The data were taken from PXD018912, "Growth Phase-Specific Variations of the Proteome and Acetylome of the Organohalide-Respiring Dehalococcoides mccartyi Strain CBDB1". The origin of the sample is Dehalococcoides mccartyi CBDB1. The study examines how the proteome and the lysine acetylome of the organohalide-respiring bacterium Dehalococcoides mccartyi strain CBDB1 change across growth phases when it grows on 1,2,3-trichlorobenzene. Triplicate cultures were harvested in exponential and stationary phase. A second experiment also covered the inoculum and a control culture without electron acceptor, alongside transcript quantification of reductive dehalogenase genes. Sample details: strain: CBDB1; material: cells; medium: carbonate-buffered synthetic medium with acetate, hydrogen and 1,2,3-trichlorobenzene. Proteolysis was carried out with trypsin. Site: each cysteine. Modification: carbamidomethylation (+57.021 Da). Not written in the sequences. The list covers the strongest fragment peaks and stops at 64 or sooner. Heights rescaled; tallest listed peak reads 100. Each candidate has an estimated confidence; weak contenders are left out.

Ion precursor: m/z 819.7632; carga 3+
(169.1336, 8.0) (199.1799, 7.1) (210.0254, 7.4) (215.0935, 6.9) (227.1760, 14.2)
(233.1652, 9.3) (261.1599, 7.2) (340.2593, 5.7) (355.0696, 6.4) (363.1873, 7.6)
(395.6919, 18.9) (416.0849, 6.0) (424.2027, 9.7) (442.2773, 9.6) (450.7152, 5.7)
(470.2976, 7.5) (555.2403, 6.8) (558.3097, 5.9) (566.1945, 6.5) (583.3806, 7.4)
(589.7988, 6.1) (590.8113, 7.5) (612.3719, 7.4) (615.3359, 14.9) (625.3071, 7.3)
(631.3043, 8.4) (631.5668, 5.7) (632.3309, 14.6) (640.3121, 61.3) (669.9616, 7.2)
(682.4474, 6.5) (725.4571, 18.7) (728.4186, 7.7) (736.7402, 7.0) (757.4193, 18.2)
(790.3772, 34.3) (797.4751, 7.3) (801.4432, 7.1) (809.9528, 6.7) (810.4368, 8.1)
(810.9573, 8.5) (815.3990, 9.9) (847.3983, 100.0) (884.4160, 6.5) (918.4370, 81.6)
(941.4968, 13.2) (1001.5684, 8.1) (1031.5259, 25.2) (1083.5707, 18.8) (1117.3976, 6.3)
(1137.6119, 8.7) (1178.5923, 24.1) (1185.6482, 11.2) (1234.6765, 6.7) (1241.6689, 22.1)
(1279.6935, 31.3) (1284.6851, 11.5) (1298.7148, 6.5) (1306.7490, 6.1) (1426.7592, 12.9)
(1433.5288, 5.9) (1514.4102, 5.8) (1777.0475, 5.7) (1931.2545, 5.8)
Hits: no reliable match
Neutral mass: 2456.268 Da